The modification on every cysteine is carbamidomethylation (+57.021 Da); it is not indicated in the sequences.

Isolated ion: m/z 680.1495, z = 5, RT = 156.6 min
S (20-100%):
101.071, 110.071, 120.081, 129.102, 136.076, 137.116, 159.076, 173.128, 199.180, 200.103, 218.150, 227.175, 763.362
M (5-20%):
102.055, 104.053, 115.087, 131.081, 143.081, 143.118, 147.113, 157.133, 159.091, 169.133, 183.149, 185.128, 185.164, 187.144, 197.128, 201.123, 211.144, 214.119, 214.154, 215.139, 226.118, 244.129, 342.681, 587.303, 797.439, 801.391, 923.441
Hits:
1. LLASSDPLAQIAEDKPYAELWM[Oxidation]GTHPRGDAK, 60%
Identified fragments:
immonium Q: 101.07
immonium E: 102.06
immonium M: 104.05
immonium H: 110.07
y1-H2O: 129.10
int AS-CO: 131.08
immonium Y: 136.08
y1: 147.11
int LA-CO: 157.13
int AS: 159.08
immonium W: 159.09
int PL-CO: 183.15
int LA: 185.13
a2: 199.18
int AQ: 200.10
y2-NH3: 201.12
int PL: 211.14
y2: 218.15
b2: 227.18
int DK: 244.13
b6: 587.30
y20+++: 763.36
b8: 797.44

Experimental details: organism=Homo sapiens. The sample: material: prostate tissue (FFPE radical prostatectomy); extract: whole cell protein extract, SAX fractionated; method: Super-SILAC spike-in reference, Q Exactive. Protease used: trypsin. The fragmentation method was HCD.